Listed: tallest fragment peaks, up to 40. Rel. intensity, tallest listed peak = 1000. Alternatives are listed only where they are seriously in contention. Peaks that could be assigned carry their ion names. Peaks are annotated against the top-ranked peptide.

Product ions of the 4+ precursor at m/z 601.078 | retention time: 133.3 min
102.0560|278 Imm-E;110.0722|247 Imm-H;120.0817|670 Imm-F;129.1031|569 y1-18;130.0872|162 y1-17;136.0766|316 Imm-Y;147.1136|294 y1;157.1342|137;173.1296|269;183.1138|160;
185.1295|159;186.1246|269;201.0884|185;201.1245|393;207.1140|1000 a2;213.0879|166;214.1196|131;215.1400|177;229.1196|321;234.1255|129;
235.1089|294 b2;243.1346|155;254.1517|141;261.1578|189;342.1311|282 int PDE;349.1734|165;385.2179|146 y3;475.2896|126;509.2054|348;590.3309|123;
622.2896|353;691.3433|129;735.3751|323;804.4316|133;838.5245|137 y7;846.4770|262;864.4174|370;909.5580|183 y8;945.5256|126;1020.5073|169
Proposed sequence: SFLGDKYNIPDEIALQVITHK 0.90
Modifications: none | Formula: C110H173N27O33 | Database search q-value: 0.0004 | Protein match: Mitochondrial 54S ribosomal protein YmL15 (CAALFM_C112610WA, Q59M32) | Protein positions: 63-83 | Residues whose order the peaks leave open: S1-F2, L3-I13, L15-I18, T19-H20

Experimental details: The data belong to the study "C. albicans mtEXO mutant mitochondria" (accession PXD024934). The sample is from Candida albicans. Recorded for this sample: material: isolated mitochondria; extract: FASP trypsin digest. enzyme=trypsin. Instrument: LTQ Orbitrap Elite (fragmentation by HCD).